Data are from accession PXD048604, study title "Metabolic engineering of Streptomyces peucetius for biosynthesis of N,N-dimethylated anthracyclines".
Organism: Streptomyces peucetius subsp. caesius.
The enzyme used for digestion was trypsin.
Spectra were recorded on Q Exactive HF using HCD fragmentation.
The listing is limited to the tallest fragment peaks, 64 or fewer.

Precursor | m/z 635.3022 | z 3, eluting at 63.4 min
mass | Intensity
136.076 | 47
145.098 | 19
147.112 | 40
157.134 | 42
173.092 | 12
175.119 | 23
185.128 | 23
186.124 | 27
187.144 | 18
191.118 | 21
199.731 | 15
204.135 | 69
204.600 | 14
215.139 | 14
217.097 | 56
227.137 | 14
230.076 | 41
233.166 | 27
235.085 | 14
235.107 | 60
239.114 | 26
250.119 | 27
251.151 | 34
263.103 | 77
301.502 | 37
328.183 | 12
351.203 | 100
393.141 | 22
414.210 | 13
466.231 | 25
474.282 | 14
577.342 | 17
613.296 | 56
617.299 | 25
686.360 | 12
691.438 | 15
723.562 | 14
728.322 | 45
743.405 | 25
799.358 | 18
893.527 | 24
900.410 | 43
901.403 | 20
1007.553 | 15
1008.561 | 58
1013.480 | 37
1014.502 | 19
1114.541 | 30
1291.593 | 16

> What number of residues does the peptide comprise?
It contains 16 residues.

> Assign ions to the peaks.
y1 +K: 147.11
y2 +G: 204.14
y3 +F: 351.20
y4 +D: 466.23
y5 +F: 613.30
y6 +D: 728.32
y7 +A: 799.36
y8 +T: 900.41
y10 +TL: 1114.54
b2 +FD: 263.10
b11: 1291.59
y2-H2O: 186.12
y11-H2O(2+): 617.30
a2: 235.11
internal TA-CO: 145.10
internal TA: 173.09
internal TL-CO: 187.14
internal TL: 215.14
internal DN: 230.08
internal HT: 239.11
internal LH: 251.15
internal DNY: 393.14
internal YLH: 414.21
Imm-Y: 136.08

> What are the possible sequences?
1. FDNYLHTLTADFDFGK | secure

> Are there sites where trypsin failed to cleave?
There are none.